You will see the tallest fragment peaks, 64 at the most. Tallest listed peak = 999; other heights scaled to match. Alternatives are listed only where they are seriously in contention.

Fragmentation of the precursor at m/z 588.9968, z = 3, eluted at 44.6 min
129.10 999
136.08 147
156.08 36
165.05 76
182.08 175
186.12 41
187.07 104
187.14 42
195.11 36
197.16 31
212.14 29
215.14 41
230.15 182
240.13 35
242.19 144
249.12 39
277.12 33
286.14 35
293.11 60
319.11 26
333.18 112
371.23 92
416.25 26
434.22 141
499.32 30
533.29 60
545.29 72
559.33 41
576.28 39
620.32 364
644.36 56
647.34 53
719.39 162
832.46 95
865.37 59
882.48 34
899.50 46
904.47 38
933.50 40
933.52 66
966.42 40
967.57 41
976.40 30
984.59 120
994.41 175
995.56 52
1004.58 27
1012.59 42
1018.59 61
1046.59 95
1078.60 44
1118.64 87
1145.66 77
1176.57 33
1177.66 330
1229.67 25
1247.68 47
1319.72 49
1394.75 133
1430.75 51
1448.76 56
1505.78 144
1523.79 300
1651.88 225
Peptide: LKEFEGKTLVSVTKEG (0.99)
Modifications: none
Monoisotopic mass: 1763.9669 Da
Matched intensity: 49%
Cleavages seen: 12 of 15
Protein: Heat shock protein HSP 90-alpha (HSP90AA1, P07900)
Taxon: Homo sapiens
Residues the ladder does not order: G6-K7, K14-G16
Peak labels: 333.18 is y(3), 434.22 is y(4), 533.29 is y(5), 620.32 is y(6), 719.39 is y(7), 933.52 is y(9), 1118.64 is y(11), 1247.68 is y(12), 1394.75 is y(13), 1523.79 is y(14), 1651.88 is y(15), 242.19 is b(2), 371.23 is b(3), 647.34 is b(5), 832.46 is b(7), 933.50 is b(8), 1046.59 is b(9), 1145.66 is b(10), 187.07 is y(2)-H2O, 1229.67 is y(12)-H2O, 1505.78 is y(14)-H2O, 1018.59 is a(9), 186.12 is internal GK, 187.14 is internal TL-CO, 212.14 is internal KT-H2O, 215.14 is internal TL, 230.15 is internal KT, 249.12 is internal EF-CO, 277.12 is internal EF, 416.25 is internal SVTK

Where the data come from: Species in the dataset: Homo sapiens and Human immunodeficiency virus 1. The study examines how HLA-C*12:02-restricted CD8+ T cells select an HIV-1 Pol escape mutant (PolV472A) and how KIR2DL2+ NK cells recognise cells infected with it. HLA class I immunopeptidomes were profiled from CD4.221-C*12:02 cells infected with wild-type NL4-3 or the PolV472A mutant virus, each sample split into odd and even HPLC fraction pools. Sample conditions: strain: CD4.221-C*12:02; material: B lymphoblastoid cells; treatment: HIV-1 NL4-3 infection; genotype: virus wild type; time: 3 days post infection; extract: HLA class I peptides (W6/32 immunoprecipitation); fraction: odd fraction pool. A protease was not used on the sample before the peptides were measured. Spectra were acquired on Q Exactive HF.